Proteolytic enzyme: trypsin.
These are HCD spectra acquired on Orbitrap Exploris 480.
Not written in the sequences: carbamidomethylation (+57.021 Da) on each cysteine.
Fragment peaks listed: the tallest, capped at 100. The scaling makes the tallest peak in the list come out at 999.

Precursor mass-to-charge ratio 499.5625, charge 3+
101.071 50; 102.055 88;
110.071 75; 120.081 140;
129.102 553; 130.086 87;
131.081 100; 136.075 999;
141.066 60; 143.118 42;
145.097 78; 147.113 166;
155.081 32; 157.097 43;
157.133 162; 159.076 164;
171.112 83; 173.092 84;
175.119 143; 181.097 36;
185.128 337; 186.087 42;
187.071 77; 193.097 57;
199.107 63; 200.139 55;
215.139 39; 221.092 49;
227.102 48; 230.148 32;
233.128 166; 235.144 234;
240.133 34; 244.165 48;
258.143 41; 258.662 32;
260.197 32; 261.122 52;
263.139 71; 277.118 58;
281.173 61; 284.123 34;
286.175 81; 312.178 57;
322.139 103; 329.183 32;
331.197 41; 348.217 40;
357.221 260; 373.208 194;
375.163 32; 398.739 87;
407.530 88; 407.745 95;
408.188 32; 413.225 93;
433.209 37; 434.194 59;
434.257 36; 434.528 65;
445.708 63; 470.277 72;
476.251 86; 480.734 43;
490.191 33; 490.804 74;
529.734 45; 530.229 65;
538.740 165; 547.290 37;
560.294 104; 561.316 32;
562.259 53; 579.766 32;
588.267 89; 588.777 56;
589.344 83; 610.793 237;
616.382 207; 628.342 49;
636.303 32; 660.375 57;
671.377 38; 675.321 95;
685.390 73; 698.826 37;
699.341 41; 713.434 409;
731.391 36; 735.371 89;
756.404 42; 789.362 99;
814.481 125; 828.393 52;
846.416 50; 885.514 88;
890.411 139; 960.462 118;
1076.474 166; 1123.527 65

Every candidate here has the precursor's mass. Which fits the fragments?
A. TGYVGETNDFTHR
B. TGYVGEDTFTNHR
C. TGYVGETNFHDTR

Pick A, TGYVGETNDFTHR.

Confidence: 99%
Identified fragments: 102.055 [immonium E], 110.071 [immonium H], 120.081 [immonium F], 131.081 [a2], 136.075 [immonium Y], 141.066 [b2-H2O], 159.076 [b2], 175.119 [y1], 312.178 [y2], 322.139 [b3], 413.225 [y3], 445.708 [y7²⁺], 529.734 [y9-H2O²⁺], 530.229 [y9-NH3²⁺], 538.740 [y9²⁺], 560.294 [y4], 579.766 [y10-NH3²⁺], 675.321 [y5], 789.362 [y6], 890.411 [y7], 1076.474 [y9]
Looks chimeric with: AKEFIANPYNDETKPEK/4 at m/z 499.25, with 147.113 [y1], 200.139 [b2], 329.183 [b3], 373.208 [y3], 476.251 [b4], 660.375 [b6], 731.391 [y6], 846.416 [y7], 960.462 [y8], 1123.527 [y9]